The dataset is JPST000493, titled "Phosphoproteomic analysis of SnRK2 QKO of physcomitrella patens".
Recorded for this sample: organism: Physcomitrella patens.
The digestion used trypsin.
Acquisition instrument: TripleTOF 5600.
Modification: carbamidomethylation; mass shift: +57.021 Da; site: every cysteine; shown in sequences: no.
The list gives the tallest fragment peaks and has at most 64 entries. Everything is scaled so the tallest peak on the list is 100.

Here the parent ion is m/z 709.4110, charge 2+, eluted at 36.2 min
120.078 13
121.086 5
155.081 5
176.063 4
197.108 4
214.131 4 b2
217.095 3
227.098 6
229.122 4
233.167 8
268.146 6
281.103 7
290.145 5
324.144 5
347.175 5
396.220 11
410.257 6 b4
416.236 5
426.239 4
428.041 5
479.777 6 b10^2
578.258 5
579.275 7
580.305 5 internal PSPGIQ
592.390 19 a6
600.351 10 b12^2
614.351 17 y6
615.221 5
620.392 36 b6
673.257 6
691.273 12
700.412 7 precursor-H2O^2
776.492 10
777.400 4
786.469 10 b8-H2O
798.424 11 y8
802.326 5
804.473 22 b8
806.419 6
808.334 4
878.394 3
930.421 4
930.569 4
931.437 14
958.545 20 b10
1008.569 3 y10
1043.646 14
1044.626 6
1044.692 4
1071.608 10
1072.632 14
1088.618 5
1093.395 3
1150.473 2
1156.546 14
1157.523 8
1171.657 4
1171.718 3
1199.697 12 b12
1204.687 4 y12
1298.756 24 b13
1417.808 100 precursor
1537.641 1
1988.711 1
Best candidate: GRPVPIPSPGIQVT
Reliability: near certain
Next best: none found
Modified residues: none; Calculated monoisotopic mass: 1416.8089 Da; Precursor error: -1.0 ppm; Precursor neutral mass: 1416.807 Da; Termini: one end was not made by the enzyme; Residues whose order the peaks leave open: G1-R2, P3-V4, P5-I6, P7-S8, P9-G10, I11-Q12